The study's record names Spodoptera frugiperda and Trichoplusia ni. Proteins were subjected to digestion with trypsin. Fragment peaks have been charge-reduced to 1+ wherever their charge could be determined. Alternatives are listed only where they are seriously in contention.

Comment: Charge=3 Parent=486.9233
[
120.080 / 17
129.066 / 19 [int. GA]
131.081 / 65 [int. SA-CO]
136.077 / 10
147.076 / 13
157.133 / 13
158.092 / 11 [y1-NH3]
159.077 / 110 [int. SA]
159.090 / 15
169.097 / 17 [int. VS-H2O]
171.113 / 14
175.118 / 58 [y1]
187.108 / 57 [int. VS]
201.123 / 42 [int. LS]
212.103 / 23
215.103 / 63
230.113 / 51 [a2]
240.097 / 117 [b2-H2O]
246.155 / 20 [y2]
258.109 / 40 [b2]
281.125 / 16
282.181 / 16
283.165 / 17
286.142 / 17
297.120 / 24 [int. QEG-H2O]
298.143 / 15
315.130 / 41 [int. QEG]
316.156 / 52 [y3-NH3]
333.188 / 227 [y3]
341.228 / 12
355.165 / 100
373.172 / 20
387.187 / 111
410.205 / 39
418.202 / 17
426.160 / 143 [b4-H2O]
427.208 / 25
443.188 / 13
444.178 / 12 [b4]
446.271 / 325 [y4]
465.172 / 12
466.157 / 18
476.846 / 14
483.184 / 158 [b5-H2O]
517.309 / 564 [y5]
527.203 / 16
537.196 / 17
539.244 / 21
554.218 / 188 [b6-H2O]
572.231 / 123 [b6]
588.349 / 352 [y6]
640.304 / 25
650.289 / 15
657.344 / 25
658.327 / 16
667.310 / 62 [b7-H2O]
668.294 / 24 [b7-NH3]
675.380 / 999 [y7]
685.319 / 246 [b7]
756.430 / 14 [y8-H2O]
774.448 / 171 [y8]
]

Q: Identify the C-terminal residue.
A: Arginine, R.

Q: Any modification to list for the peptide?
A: Negative.

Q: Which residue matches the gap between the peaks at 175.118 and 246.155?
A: Here the gap is 71.037, a match for alanine (A) with its residue mass of 71.037.

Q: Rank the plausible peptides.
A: EQEGGALVSAALSAR
Probability: 95%
Alternative assignments: -

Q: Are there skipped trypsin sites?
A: None present.

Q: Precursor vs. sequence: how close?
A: Using the theoretical m/z of 486.9231, one obtains an error of +0.4 ppm.

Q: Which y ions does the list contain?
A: y1, y2, y3, y4, y5, y6, y7 and y8.

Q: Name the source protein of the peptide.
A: WD40 repeat-containing protein SMU1 (LOC118270110, A0A9R0D673, Spodoptera frugiperda), residues 438 to 452.